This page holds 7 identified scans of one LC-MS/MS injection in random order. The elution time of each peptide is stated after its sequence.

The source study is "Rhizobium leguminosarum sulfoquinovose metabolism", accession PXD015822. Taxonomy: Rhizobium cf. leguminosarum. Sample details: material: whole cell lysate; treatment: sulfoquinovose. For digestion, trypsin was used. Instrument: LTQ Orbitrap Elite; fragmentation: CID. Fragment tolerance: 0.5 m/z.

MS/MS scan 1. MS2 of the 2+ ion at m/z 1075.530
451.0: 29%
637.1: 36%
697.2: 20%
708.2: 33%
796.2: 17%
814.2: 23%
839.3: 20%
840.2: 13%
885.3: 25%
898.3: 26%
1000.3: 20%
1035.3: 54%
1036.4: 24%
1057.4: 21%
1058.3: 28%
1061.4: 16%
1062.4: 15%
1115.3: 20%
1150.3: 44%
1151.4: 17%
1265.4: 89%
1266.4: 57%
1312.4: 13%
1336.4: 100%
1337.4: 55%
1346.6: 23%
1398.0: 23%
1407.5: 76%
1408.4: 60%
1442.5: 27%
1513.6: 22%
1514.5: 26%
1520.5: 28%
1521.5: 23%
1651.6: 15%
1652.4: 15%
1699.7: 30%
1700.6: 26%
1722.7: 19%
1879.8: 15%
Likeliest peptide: VSAGLAMLAADDPVMAWFER (90%)
Identified fragments:
451.0: 29% y3
637.1: 36% y4
697.2: 20% none
708.2: 33% y5
796.2: 17% b9-H2O
814.2: 23% b9
839.3: 20% y6
840.2: 13% y6+i
885.3: 25% b10
898.3: 26% none
1000.3: 20% b11
1035.3: 54% y8
1036.4: 24% y8+i
1057.4: 21% none
1058.3: 28% none
1061.4: 16% none
1062.4: 15% none
1115.3: 20% b12
1150.3: 44% y9
1151.4: 17% y9+i
1265.4: 89% y10
1266.4: 57% y10+i
1312.4: 13% none
1336.4: 100% y11
1337.4: 55% y11+i
1346.6: 23% none
1398.0: 23% none
1407.5: 76% y12
1408.4: 60% y12+i
1442.5: 27% b15
1513.6: 22% b16
1514.5: 26% b16+i
1520.5: 28% y13
1521.5: 23% y13+i
1651.6: 15% y14
1652.4: 15% y14+i
1699.7: 30% b17
1700.6: 26% b17+i
1722.7: 19% y15
1879.8: 15% none
Recorded at 115.4 min

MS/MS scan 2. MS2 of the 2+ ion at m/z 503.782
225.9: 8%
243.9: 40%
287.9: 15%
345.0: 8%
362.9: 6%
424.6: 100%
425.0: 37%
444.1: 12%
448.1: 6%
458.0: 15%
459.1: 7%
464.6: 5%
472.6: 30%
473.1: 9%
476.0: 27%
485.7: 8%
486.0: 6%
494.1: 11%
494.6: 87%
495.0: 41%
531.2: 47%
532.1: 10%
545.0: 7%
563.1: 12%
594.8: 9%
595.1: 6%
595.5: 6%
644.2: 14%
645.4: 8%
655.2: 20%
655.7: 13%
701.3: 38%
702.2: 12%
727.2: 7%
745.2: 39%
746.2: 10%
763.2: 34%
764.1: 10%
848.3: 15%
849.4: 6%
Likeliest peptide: GTFGISSIPK (99%)
Identified fragments:
225.9: 8% y2-H2O
243.9: 40% y2
287.9: 15% b3-H2O
345.0: 8% b4-H2O
362.9: 6% b4
424.6: 100% y8^2
425.0: 37% none
444.1: 12% y4
448.1: 6% a5
458.0: 15% b5-H2O
459.1: 7% none
464.6: 5% none
472.6: 30% none
473.1: 9% none
476.0: 27% b5
485.7: 8% none
486.0: 6% none
494.1: 11% none
494.6: 87% precursor-H2O^2
495.0: 41% none
531.2: 47% y5
532.1: 10% y5+i
545.0: 7% b6-H2O
563.1: 12% b6
594.8: 9% none
595.1: 6% none
595.5: 6% none
644.2: 14% y6
645.4: 8% none
655.2: 20% none
655.7: 13% none
701.3: 38% y7
702.2: 12% y7+i
727.2: 7% none
745.2: 39% b8-H2O
746.2: 10% b8-H2O+i
763.2: 34% b8
764.1: 10% b8+i
848.3: 15% y8
849.4: 6% y8+i
Recorded at 50.7 min

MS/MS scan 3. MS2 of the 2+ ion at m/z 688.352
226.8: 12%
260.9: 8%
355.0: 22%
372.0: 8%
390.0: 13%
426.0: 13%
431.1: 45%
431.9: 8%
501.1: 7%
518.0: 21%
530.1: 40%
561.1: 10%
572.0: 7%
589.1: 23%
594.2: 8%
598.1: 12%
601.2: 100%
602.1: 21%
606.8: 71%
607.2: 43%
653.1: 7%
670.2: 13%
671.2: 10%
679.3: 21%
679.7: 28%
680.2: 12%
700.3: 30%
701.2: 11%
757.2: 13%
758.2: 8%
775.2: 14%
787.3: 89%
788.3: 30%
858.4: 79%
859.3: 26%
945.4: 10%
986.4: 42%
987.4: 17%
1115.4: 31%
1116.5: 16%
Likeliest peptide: YPEQASVAVQQR (99%)
Identified fragments:
226.8: 12% none
260.9: 8% b2
355.0: 22% none
372.0: 8% b3-H2O
390.0: 13% b3
426.0: 13% none
431.1: 45% y3
431.9: 8% y3+i
501.1: 7% b4-NH3
518.0: 21% b4
530.1: 40% y4
561.1: 10% a5
572.0: 7% b5-NH3
589.1: 23% b5
594.2: 8% none
598.1: 12% none
601.2: 100% y5
602.1: 21% y5+i
606.8: 71% y11^2
607.2: 43% none
653.1: 7% none
670.2: 13% none
671.2: 10% none
679.3: 21% precursor-H2O^2
679.7: 28% none
680.2: 12% none
700.3: 30% y6
701.2: 11% y6+i
757.2: 13% b7-H2O
758.2: 8% none
775.2: 14% b7
787.3: 89% y7
788.3: 30% y7+i
858.4: 79% y8
859.3: 26% y8+i
945.4: 10% b9
986.4: 42% y9
987.4: 17% y9+i
1115.4: 31% y10
1116.5: 16% y10+i
Recorded at 27.9 min

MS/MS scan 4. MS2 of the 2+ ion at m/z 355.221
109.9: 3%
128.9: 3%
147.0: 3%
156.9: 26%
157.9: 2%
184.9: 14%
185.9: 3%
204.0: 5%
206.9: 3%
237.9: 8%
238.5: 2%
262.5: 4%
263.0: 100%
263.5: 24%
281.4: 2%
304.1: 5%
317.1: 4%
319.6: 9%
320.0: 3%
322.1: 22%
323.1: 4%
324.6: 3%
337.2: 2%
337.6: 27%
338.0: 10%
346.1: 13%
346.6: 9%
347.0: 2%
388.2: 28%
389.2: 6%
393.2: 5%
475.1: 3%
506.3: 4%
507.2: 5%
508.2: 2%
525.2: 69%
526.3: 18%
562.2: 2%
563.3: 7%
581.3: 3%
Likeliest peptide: AIHAIGK (99%)
Identified fragments:
109.9: 3% none
128.9: 3% none
147.0: 3% y1
156.9: 26% a2
157.9: 2% none
184.9: 14% b2
185.9: 3% none
204.0: 5% y2
206.9: 3% none
237.9: 8% none
238.5: 2% none
262.5: 4% none
263.0: 100% y5^2
263.5: 24% none
281.4: 2% none
304.1: 5% b3-H2O
317.1: 4% y3
319.6: 9% y6^2
320.0: 3% none
322.1: 22% b3
323.1: 4% none
324.6: 3% none
337.2: 2% none
337.6: 27% none
338.0: 10% none
346.1: 13% precursor-H2O^2
346.6: 9% none
347.0: 2% none
388.2: 28% y4
389.2: 6% y4+i
393.2: 5% b4
475.1: 3% none
506.3: 4% b5
507.2: 5% y5-H2O
508.2: 2% none
525.2: 69% y5
526.3: 18% y5+i
562.2: 2% none
563.3: 7% b6
581.3: 3% none
Recorded at 18.0 min

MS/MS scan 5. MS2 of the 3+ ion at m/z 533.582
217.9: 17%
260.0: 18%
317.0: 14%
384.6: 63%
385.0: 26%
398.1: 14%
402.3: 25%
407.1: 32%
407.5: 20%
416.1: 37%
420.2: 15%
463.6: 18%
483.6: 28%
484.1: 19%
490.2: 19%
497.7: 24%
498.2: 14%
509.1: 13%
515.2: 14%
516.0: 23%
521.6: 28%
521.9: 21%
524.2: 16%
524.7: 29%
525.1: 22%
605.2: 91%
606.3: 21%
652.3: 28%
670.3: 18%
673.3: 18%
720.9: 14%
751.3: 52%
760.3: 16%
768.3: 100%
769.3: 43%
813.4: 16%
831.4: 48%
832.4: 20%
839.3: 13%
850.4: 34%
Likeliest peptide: ASTHIYSAYDDDLK (99%)
Identified fragments:
217.9: 17% none
260.0: 18% b3 or y2
317.0: 14% none
384.6: 63% y6^2
385.0: 26% none
398.1: 14% none
402.3: 25% none
407.1: 32% b8-H2O^2
407.5: 20% none
416.1: 37% b8^2
420.2: 15% y7^2
463.6: 18% y8^2
483.6: 28% none
484.1: 19% none
490.2: 19% y4
497.7: 24% b9^2
498.2: 14% none
509.1: 13% none
515.2: 14% none
516.0: 23% none
521.6: 28% none
521.9: 21% none
524.2: 16% none
524.7: 29% none
525.1: 22% none
605.2: 91% y5
606.3: 21% y5+i
652.3: 28% none
670.3: 18% y11^2 or b12^2
673.3: 18% b6
720.9: 14% y12^2
751.3: 52% none
760.3: 16% b7
768.3: 100% y6
769.3: 43% y6+i
813.4: 16% none
831.4: 48% b8
832.4: 20% b8+i
839.3: 13% y7
850.4: 34% none
Recorded at 34.7 min

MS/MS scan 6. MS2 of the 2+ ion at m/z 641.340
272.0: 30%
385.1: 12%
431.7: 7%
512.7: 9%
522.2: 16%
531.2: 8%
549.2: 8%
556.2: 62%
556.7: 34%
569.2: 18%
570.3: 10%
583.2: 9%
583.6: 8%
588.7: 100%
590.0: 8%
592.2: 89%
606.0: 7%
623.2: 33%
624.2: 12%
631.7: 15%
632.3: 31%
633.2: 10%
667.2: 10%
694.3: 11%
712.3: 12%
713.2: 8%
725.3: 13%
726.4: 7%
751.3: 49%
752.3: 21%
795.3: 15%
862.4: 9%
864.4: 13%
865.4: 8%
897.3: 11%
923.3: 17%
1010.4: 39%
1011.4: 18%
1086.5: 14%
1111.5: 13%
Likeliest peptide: AVSC(cam)LGATHIPR (99%)
Identified fragments:
272.0: 30% y2
385.1: 12% y3
431.7: 7% none
512.7: 9% y9^2
522.2: 16% y4
531.2: 8% b5
549.2: 8% none
556.2: 62% y10^2
556.7: 34% none
569.2: 18% none
570.3: 10% none
583.2: 9% none
583.6: 8% none
588.7: 100% none
590.0: 8% none
592.2: 89% none
606.0: 7% y11^2
623.2: 33% y5
624.2: 12% y5+i
631.7: 15% none
632.3: 31% precursor-H2O^2
633.2: 10% none
667.2: 10% none
694.3: 11% y6
712.3: 12% none
713.2: 8% none
725.3: 13% none
726.4: 7% none
751.3: 49% y7
752.3: 21% y7+i
795.3: 15% none
862.4: 9% none
864.4: 13% y8
865.4: 8% y8+i
897.3: 11% b9
923.3: 17% none
1010.4: 39% b10
1011.4: 18% b10+i
1086.5: 14% none
1111.5: 13% y10
Recorded at 29.9 min

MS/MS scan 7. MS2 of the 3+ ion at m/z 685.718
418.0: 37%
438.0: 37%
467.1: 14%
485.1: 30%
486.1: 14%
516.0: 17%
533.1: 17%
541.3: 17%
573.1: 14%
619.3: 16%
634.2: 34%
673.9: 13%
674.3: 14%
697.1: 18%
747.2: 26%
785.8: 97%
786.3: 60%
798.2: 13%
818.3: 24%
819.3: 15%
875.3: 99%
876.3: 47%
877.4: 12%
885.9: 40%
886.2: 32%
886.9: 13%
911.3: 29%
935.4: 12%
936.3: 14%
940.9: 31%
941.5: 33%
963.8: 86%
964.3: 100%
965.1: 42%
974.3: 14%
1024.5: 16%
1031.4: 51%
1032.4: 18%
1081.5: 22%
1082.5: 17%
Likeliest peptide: KGVSLPDTLLGVGALTDKDR (99%)
Identified fragments:
418.0: 37% y3
438.0: 37% none
467.1: 14% b5-H2O
485.1: 30% b5
486.1: 14% none
516.0: 17% y10^2 or y4-NH3
533.1: 17% y4
541.3: 17% b11^2
573.1: 14% y11^2
619.3: 16% b13^2
634.2: 34% y5
673.9: 13% none
674.3: 14% none
697.1: 18% b7
747.2: 26% y6
785.8: 97% y15^2
786.3: 60% none
798.2: 13% b8
818.3: 24% y7
819.3: 15% none
875.3: 99% y8
876.3: 47% y8+i
877.4: 12% none
885.9: 40% y17^2
886.2: 32% none
886.9: 13% none
911.3: 29% b9
935.4: 12% y18^2
936.3: 14% none
940.9: 31% none
941.5: 33% b19^2
963.8: 86% none
964.3: 100% y19^2
965.1: 42% none
974.3: 14% y9
1024.5: 16% b10
1031.4: 51% y10
1032.4: 18% y10+i
1081.5: 22% b11
1082.5: 17% b11+i
Recorded at 71.5 min